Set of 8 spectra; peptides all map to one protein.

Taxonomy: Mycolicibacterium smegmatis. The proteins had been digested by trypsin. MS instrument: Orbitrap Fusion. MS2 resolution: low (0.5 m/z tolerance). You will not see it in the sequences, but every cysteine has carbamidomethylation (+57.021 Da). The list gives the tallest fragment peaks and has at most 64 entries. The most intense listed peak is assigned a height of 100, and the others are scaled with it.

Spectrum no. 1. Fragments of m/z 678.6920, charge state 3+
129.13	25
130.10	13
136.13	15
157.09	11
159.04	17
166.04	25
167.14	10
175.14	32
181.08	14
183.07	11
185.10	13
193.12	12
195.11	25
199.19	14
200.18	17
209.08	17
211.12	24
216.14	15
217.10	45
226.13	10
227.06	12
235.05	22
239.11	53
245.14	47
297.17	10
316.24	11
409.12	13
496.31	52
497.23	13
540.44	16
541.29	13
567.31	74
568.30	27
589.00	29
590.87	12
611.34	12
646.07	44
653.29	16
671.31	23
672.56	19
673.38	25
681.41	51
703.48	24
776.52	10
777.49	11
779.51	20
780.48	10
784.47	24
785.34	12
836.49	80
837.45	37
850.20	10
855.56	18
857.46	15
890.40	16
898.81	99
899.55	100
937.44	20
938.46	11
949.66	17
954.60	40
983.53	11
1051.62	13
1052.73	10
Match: DEANKLLAQNTGVIASFSR
Confidence in the match: almost certain
Ions assigned: y1-H2O 157.09 | y1 175.14 | a2 217.10 | b2-H2O 227.06 | b2 245.14 | b3 316.24 | y3 409.12 | y4 496.31 | y4 M+1 497.23 | b10-H2O++ 540.44 | y5 567.31 | y5 M+1 568.30 | b6 671.31 | y7 779.51 | y7 M+1 780.48 | b7 784.47 | b7 M+1 785.34 | y8 836.49 | y8 M+1 837.45 | b8 855.56 | y9 937.44 | y9 M+1 938.46 | b9 983.53 | y10 1051.62 | y10 M+1 1052.73

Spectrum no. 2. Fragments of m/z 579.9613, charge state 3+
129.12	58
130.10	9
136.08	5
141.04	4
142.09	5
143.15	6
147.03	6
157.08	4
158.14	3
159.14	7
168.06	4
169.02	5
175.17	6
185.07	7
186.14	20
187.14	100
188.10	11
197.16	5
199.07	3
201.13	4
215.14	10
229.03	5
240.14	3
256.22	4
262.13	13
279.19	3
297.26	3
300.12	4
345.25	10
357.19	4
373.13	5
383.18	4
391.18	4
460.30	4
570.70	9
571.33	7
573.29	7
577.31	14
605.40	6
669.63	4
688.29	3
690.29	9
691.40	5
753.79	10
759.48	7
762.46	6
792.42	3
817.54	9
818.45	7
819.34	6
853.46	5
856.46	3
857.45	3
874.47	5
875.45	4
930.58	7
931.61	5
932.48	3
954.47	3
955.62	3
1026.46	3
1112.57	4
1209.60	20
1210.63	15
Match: TIEGKPSATYLWEDK
Confidence in the match: almost certain
Ions assigned: y1-H2O 129.12 | imm Y 136.08 | y1 147.03 | imm W 159.14 | a2 187.14 | b2-H2O 197.16 | b2 215.14 | y2 262.13 | b7++ 357.19 | b4-H2O 383.18 | y3 391.18 | y4 577.31 | y10++ 605.40 | y5 690.29 | y5 M+1 691.40 | y13-NH3++ or y13-H2O++ 753.79 | y13++ 762.46 | y6 853.46 | y7 954.47 | y9 1112.57 | y10 1209.60 | y10 M+1 1210.63

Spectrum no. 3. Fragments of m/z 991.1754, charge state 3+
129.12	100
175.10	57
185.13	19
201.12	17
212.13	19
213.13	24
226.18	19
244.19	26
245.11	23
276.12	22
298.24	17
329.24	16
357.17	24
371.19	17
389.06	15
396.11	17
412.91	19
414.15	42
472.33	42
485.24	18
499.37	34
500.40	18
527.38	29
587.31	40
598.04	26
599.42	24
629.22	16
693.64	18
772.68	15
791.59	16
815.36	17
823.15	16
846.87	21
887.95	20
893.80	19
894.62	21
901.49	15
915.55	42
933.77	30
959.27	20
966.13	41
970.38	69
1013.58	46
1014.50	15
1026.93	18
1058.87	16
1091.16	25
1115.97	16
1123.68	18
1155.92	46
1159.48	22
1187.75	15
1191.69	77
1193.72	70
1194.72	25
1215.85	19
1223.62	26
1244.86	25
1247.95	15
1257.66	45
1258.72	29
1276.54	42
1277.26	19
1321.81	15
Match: IDKGLAEEADGVQLM[+15.9949]KPM[+15.9949]PTLDDLLAR
Confidence in the match: almost certain
Ions assigned: y1 175.10 | a2 201.12 | a3 329.24 | b3 357.17 | b4 414.15 | y4 472.33 | b5 527.38 | y5 587.31 | y12++ 693.64 | y7 815.36 | y15++ 887.95 | y25+++ 915.55 | y9 1013.58 | y9 M+1 1014.50 | y19++ 1058.87 | y21++ 1187.75 | y11 1257.66 | y11 M+1 1258.72

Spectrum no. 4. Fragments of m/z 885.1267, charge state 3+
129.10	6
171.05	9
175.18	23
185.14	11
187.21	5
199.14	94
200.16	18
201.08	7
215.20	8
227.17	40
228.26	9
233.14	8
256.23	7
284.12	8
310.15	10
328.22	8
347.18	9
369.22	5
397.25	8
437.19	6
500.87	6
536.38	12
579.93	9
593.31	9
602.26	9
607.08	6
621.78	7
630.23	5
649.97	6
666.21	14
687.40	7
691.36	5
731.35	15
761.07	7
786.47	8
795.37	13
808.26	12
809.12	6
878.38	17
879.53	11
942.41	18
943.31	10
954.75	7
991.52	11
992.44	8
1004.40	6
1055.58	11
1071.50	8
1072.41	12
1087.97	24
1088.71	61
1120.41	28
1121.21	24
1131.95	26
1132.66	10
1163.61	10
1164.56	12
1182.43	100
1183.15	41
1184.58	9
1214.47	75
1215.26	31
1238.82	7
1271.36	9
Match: IITSPSFGGDRVLAAILFEQTM[+15.9949]DR
Confidence in the match: almost certain
Ions assigned: y1 175.18 | a2 199.14 | b2 227.17 | b3 328.22 | b4-H2O 397.25 | y3 437.19 | b12-H2O++ 607.08 | y5 666.21 | b8-NH3 786.47 | y6 795.37 | y7 942.41 | y7 M+1 943.31 | y17++ 954.75 | y8 1055.58 | y19++ 1071.50 | y20++ 1120.41 | y21++ 1163.61 | b22++ 1182.43 | y22++ 1214.47

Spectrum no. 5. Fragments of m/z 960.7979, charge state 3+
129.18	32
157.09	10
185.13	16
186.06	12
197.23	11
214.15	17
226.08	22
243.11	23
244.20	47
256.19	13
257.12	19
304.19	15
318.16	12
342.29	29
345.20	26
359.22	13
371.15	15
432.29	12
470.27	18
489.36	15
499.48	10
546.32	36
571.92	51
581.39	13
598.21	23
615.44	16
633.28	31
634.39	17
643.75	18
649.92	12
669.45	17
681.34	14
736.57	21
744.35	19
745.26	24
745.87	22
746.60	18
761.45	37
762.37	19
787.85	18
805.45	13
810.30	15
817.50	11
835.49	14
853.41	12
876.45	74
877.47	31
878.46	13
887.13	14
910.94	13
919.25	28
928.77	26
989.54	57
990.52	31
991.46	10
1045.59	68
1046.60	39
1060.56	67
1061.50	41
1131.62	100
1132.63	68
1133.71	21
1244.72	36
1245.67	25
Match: VNQQQADKM[+15.9949]TSGQGFIAALDQSGGSTPK
Confidence in the match: almost certain
Ions assigned: y1-H2O 129.18 | b2 214.15 | y2 244.20 | b3 342.29 | y3 345.20 | y4 432.29 | b4 470.27 | y5 489.36 | y6 546.32 | b5 598.21 | y7-H2O or b11-H2O++ 615.44 | y7 633.28 | y7 M+1 634.39 | b6 669.45 | b14-H2O++ 736.57 | y8-NH3 744.35 | b14++ 745.26 | y8 761.45 | y8 M+1 762.37 | y17++ 817.50 | y9 876.45 | y9 M+1 877.47 | b17++ 910.94 | y10 989.54 | y10 M+1 990.52 | y11 1060.56 | y11 M+1 1061.50 | y12 1131.62 | y12 M+1 1132.63 | y13 1244.72 | y13 M+1 1245.67

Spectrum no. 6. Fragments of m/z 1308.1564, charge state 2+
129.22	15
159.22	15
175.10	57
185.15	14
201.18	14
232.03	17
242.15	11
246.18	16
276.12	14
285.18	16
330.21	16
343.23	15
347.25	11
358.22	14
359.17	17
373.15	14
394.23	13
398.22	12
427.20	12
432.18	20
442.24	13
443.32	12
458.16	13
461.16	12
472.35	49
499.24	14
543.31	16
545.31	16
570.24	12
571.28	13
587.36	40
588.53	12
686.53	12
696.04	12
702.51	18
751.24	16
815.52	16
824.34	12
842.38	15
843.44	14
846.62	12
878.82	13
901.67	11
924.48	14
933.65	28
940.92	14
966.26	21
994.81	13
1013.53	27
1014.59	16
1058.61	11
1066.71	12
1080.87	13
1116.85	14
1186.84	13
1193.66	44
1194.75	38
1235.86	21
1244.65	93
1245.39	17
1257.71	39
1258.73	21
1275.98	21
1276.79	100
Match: GLAEEADGVQLM[+15.9949]KPM[+15.9949]PTLDDLLAR
Confidence in the match: almost certain
Ions assigned: y1 175.10 | b3 242.15 | y2 246.18 | a4 343.23 | y3 359.17 | y4 472.35 | a6 543.31 | b6 571.28 | y5 587.36 | y5 M+1 588.53 | y6 702.51 | y7 815.52 | b9-H2O 824.34 | b9 842.38 | y9 1013.53 | y9 M+1 1014.59 | y19++ 1058.61 | y11 1257.71 | y11 M+1 1258.73

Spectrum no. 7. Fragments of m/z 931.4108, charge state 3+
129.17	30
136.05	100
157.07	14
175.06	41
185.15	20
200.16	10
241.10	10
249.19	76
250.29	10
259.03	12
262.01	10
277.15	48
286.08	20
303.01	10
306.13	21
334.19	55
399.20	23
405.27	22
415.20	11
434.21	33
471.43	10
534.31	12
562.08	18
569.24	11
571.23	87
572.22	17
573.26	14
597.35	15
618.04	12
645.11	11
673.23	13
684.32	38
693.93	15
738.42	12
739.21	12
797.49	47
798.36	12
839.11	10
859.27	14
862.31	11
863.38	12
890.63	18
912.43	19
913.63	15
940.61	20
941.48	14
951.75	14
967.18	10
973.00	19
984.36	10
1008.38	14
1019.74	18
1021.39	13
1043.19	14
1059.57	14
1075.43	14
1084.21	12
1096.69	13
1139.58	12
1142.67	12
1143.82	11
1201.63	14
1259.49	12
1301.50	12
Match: LYGVEESAYSNEDEM[+15.9949]FDLIHQMR
Confidence in the match: almost certain
Ions assigned: imm Y 136.05 | y1-H2O 157.07 | y1 175.06 | a2 249.19 | b2-H2O 259.03 | b2 277.15 | y4++ 286.08 | y2 306.13 | b3 334.19 | y6++ 399.20 | a4 405.27 | b4-H2O 415.20 | y3 434.21 | a5 534.31 | y4 571.23 | y4 M+1 572.22 | b6-H2O 673.23 | y5 684.32 | y6 797.49 | y6 M+1 798.36 | y7 912.43 | y16++ 1008.38 | y8 1059.57

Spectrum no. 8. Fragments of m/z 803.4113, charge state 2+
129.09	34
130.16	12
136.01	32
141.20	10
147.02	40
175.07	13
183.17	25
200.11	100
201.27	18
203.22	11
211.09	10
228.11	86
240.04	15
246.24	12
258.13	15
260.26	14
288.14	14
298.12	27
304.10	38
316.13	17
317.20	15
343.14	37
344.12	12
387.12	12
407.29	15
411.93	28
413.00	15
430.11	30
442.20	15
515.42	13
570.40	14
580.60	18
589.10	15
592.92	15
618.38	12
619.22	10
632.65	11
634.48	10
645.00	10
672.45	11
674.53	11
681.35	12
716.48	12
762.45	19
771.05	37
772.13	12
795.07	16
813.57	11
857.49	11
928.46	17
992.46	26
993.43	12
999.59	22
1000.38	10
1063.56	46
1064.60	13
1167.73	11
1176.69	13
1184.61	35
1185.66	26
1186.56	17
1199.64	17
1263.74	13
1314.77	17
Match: NLDSLADDQKVM[+15.9949]LK
Confidence in the match: almost certain
Ions assigned: y1-H2O 129.09 | y1 147.02 | a2 200.11 | b2-NH3 211.09 | b2 228.11 | y2 260.26 | b3 343.14 | y3 407.29 | b4 430.11 | y5 634.48 | y6 762.45 | y8 992.46 | y8 M+1 993.43 | y9 1063.56 | y9 M+1 1064.60 | y10 1176.69 | b11 1199.64 | y11 1263.74

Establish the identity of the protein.
Fructose-bisphosphate aldolase class 1 (MSMEG_3507, A0QY23).

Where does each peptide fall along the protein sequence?
VNQQQADKMTSGQGFIAALDQSGGSTPK (2-29), LYGVEESAYSNEDEMFDLIHQMR (33-55), IITSPSFGGDRVLAAILFEQTMDR (58-81), TIEGKPSATYLWEDK (82-96), IDKGLAEEADGVQLMKPMPTLDDLLAR (104-130), GLAEEADGVQLMKPMPTLDDLLAR (107-130), NLDSLADDQKVMLK (201-214), DEANKLLAQNTGVIASFSR (246-264).

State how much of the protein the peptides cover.
Coverage: 150 of 297 residues, 51%.